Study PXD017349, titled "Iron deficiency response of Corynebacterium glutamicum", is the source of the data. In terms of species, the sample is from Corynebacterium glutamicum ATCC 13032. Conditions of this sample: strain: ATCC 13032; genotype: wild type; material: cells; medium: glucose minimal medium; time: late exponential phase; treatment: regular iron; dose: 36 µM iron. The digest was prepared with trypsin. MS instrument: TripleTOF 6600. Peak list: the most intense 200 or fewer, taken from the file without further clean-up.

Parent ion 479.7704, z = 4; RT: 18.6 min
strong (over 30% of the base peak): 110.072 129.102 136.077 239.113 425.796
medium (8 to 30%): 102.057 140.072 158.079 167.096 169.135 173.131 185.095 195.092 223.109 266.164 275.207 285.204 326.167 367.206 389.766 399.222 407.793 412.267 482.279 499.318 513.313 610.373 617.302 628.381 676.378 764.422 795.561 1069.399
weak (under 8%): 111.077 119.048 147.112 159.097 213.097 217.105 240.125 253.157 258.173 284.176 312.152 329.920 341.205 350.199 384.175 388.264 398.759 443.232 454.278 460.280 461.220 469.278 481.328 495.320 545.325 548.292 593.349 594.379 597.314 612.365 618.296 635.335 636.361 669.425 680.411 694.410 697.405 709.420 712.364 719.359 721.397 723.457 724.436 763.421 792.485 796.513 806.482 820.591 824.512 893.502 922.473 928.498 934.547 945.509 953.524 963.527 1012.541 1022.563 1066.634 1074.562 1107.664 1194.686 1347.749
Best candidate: ETIRKPVESLSYTHKK
Posterior probability: 0.99
Other possibilities: none
Elemental formula: C85H142N24O26; Calculated monoisotopic mass: 1915.0527 Da; Error: -0.1 ppm; Share of listed intensity explained: 31%; Backbone bonds with an ion: 9 of 15; Source protein: Elongation factor G (fusA, Q8NT19); Residues: 484-499; Organism: Corynebacterium glutamicum; Neutral mass: 1915.052 Da; Order not shown by the fragments: E1-K5, P6-V7, S9-L10
Fragment annotation: imm. Y = 136.077 | imm. H = 110.072 | y1-H2O = 129.102 | b4-H2O = 482.279 | y2 = 275.207 | y3 = 412.267 | b5-H2O = 610.373 | y4 = 513.313 | b5 = 628.381 | y5 = 676.378 | b3-H2O = 326.167 | y1 = 147.112 | y6 = 763.421 | b9-H2O = 1022.563 | b7 = 824.512 | y8-H2O = 945.509 | y9-H2O = 1074.562 | int RKPV = 481.328 | b8 = 953.524 | b7-H2O = 806.482 | y8 = 963.527